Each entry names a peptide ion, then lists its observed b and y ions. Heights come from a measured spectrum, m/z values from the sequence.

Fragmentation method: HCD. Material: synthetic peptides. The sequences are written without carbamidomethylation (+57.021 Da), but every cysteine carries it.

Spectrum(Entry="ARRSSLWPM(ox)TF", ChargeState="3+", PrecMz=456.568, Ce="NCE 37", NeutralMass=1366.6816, mass_to_charge=[166.086, 192.627, 236.143, 267.134, 279.659, 336.201, 429.241, 477.767, 551.285, 558.311, 671.395, 857.474], abundance=[0.41, 0.01, 0.02, 0.12, 0.07, 0.23, 1.00, 0.24, 0.07, 0.01, 0.08, 0.05], assignment=["y1", "b3(2+)", "b4(2+)", "y2", "b5(2+)", "b6(2+)", "b7(2+)", "b8(2+)", "b9(2+)", "b5", "b6", "b7"])

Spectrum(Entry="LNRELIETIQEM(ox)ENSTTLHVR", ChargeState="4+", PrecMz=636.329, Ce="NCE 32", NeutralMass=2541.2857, mass_to_charge=[175.119, 228.134, 274.187, 407.233, 411.246, 464.254, 485.272, 487.565, 513.278, 524.330, 528.775, 602.293, 605.843, 625.378, 626.362, 666.814, 726.426, 730.844, 739.446, 787.386, 813.458, 837.909, 868.489, 902.431, 927.501, 969.536, 1056.543, 1082.620, 1203.579, 1210.679], abundance=[0.47, 0.11, 0.32, 0.13, 0.74, 0.13, 0.32, 0.11, 0.23, 0.30, 0.15, 0.40, 0.51, 0.72, 1.00, 0.53, 0.47, 0.78, 0.67, 0.34, 0.45, 0.14, 0.72, 0.20, 0.35, 0.84, 0.25, 0.23, 0.17, 0.14], assignment=["y1", "b2", "y2", "y7(2+)", "y3", "y8(2+)", "b8(2+)", "y12(3+)", "b4", "y4", "y9(2+)", "y10(2+)", "b10(2+)", "y5", "b5", "y11(2+)", "y6", "y12(2+)", "b6", "y13(2+)", "y7", "y14(2+)", "b7", "y15(2+)", "y8", "b8", "y9", "b9", "y10", "b10"])

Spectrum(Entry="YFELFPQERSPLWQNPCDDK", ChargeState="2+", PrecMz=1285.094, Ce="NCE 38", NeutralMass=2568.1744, mass_to_charge=[147.113, 262.140, 311.139, 377.167, 440.182, 537.197, 553.266, 634.250, 748.293, 876.352, 935.431, 1008.965, 1062.431, 1210.589, 1507.758, 1693.837, 1869.855], abundance=[0.09, 0.25, 0.71, 0.23, 0.67, 0.22, 0.12, 1.00, 0.20, 0.02, 0.04, 0.02, 0.07, 0.04, 0.04, 0.01, 0.02], assignment=["y1", "y2", "b2", "y3", "b3", "y4", "b4", "y5", "y6", "y7", "y15(2+)", "y16(2+)", "y8", "b9", "b12", "b13", "y15"])

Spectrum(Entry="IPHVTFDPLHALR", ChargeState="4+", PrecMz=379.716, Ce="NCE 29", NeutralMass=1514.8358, mass_to_charge=[174.605, 175.119, 211.144, 224.139, 236.150, 248.653, 274.663, 288.203, 305.195, 323.515, 348.197, 348.203, 353.722, 359.240, 390.221, 405.711, 411.235, 435.907, 447.271, 454.237, 468.258, 484.769, 496.299, 535.293, 548.319, 584.827, 609.383, 614.827, 653.357, 706.436, 810.414, 821.463, 907.467, 968.531, 1069.579, 1168.647], abundance=[0.01, 0.08, 0.06, 0.01, 0.01, 0.52, 0.01, 0.05, 0.07, 0.01, 0.10, 0.10, 1.00, 0.35, 0.01, 0.02, 0.13, 0.44, 0.01, 0.01, 0.56, 0.11, 0.63, 0.21, 0.01, 0.20, 0.10, 0.01, 0.04, 0.22, 0.03, 0.06, 0.03, 0.04, 0.03, 0.01], assignment=["b3(2+)", "y1", "b2", "b4(2+)", "y6(3+)", "y4(2+)", "b5(2+)", "y2", "y5(2+)", "y8(3+)", "b6(2+)", "b3", "y6(2+)", "y3", "y10(3+)", "b7(2+)", "y7(2+)", "y11(3+)", "b4", "b8(2+)", "y12(3+)", "y8(2+)", "y4", "y9(2+)", "b5", "y10(2+)", "y5", "b11(2+)", "y11(2+)", "y6", "b7", "y7", "b8", "y8", "y9", "y10"])